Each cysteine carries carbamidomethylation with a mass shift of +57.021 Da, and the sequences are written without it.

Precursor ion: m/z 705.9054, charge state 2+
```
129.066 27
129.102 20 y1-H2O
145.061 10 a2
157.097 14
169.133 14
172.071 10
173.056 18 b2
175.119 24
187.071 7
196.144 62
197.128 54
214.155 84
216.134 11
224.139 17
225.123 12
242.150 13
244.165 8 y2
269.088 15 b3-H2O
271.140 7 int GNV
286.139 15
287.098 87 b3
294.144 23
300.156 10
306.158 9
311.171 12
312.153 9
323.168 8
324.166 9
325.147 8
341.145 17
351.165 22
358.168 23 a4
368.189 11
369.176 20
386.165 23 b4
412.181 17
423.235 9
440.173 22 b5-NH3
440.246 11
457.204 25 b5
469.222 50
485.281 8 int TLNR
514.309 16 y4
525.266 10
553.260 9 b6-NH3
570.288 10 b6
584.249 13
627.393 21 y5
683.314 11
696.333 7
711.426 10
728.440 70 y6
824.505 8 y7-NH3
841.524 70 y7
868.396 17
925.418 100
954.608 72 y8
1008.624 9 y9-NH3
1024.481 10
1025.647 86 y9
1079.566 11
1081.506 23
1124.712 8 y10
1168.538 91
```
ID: DGNVALITLNRPK - likely, 75%

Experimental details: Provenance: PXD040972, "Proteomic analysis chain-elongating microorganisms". Protease used: trypsin. These are HCD spectra acquired on Q Exactive.